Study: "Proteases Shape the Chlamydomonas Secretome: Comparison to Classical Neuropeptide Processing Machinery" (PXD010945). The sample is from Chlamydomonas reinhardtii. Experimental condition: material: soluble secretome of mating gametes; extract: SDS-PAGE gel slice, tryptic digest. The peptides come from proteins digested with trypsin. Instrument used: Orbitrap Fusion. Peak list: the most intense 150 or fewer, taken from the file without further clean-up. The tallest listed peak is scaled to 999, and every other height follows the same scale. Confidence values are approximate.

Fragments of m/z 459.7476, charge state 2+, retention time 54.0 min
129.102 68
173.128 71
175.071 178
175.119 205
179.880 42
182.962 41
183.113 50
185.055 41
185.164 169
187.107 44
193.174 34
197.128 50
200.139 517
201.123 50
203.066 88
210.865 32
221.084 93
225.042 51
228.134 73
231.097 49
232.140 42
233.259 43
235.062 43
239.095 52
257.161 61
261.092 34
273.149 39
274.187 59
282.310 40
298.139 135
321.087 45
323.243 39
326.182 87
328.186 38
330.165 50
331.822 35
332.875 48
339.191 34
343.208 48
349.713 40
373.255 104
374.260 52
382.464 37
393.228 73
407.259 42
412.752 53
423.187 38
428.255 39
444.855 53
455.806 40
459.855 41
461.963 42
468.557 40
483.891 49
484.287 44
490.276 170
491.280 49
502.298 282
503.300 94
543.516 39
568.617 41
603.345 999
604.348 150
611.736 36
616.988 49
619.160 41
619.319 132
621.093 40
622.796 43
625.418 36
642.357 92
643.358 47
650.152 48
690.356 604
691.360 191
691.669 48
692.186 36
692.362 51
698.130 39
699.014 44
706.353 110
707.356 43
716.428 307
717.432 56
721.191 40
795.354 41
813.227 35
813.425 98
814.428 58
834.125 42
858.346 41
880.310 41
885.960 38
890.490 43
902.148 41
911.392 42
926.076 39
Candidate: DSLTEVVR
Certainty: near certain, 99%
Calculated mass: 917.4818 Da
Share of listed intensity explained: 37%
Bond coverage: 6 of 7
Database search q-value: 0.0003
Protein match: NADP-dependent glyceraldehyde-3-phosphate dehydrogenase (CHLRE_12g556600v5, A0A2K3D5S6)
Species: Chlamydomonas reinhardtii
Order not fixed by the main ion series: D1-S2
Peak labels: 175.071 (a2), 175.119 (y1), 185.055 (b2-H2O), 203.066 (b2), 257.161 (y2-NH3), 274.187 (y2), 298.139 (b3-H2O), 328.186 (internal EVV), 330.165 (internal TEV), 349.713 (y6-H2O++), 373.255 (y3), 374.260 (y3 isotope), 393.228 (y7-H2O++), 484.287 (y4-H2O), 502.298 (y4), 503.300 (y4 isotope), 603.345 (y5), 604.348 (y5 isotope), 716.428 (y6), 717.432 (y6 isotope)